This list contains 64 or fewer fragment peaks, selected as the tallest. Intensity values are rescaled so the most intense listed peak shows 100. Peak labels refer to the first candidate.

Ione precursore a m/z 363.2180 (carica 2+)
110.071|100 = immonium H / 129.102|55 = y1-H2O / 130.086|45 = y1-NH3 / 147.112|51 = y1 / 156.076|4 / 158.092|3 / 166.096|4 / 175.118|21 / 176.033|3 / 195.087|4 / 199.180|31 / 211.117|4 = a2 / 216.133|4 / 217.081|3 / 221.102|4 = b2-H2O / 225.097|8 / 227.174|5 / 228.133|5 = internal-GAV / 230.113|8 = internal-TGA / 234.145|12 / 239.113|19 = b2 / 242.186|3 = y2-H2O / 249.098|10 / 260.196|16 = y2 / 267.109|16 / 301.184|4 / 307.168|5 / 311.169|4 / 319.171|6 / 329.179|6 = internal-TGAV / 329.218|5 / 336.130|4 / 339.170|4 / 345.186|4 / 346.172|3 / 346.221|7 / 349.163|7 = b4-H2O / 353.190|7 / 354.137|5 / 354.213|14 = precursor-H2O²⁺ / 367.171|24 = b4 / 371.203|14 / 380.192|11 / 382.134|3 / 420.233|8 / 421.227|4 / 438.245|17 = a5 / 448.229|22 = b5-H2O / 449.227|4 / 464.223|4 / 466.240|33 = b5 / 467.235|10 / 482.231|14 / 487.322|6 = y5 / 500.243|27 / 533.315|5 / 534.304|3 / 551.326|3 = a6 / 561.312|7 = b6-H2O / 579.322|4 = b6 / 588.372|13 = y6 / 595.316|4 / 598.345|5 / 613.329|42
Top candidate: HTGAVLK (98%)
Modified residues: none
Calculated monoisotopic mass: 724.4232 Da
Error: -2.4 ppm
Matched intensity: 58%
Bond coverage: 5 of 6
Protein: Dolichyl-diphosphooligosaccharide--protein glycosyltransferase subunit 1 (RPN1, P04843)
Organism: Homo sapiens
Neutral mass: 724.421 Da
Order taken from the database: G3-A4

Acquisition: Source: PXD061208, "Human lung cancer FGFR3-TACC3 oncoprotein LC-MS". The sample was obtained from Homo sapiens. Conditions of this sample: strain: A549; material: cell lysate immunoprecipitate; genotype: FGFR3 overexpression; extract: anti-FLAG immunoprecipitation. The protein sample was treated with trypsin for digestion. Note that the data were acquired on Orbitrap Exploris 480 with HCD fragmentation.